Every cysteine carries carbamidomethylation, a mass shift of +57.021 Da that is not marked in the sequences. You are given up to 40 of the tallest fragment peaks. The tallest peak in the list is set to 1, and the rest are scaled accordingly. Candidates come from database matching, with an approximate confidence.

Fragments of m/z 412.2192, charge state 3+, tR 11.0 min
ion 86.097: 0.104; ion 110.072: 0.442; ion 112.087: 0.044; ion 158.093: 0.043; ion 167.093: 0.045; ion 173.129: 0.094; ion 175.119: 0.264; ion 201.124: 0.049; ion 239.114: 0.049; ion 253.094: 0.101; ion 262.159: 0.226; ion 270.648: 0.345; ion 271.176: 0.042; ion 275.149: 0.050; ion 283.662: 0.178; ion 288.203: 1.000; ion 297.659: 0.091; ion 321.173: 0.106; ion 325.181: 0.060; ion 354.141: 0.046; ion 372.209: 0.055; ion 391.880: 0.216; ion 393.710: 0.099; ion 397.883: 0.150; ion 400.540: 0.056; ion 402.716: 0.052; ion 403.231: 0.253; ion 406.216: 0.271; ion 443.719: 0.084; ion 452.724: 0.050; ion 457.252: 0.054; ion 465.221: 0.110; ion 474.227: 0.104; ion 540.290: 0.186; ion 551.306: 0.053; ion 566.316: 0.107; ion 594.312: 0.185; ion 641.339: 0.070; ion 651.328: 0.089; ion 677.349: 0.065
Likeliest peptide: [+43.0058]-SLRGHTHDIR
Match probability: 90%
PTMs: carbamylation on the N-terminus | Molecular formula: C50H83N21O16 | Calculated mass: 1233.6327 Da | Error: +2.5 ppm | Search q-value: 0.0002 | Precursor neutral mass: 1233.636 Da | Order not fixed by the main ion series: S1-G4
Fragment assignments: imm L/I (86.097), imm H (110.072), imm R-NH3 (112.087), y1-NH3 (158.093), y1 (175.119), HT internal (239.114), HD internal (253.094), y4++ (270.648), y2-NH3 (271.176), y2 (288.203), b5++ (297.659), y5++ (321.173), THD internal (354.141), y3 (403.231), p-H2O+++ (406.216), b4 (457.252), b8-H2O++ (465.221), b8++ (474.227), y4 (540.290), a5 (566.316), b5 (594.312), y5 (641.339), b6-H2O (677.349)

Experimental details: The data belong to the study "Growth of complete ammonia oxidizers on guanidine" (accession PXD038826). Species sampled: Candidatus Nitrospira inopinata. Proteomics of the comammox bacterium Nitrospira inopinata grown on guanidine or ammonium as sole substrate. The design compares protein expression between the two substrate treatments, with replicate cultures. Proteolytic enzyme: trypsin. For these measurements the instrument was Q Exactive HF and fragmentation was done by HCD.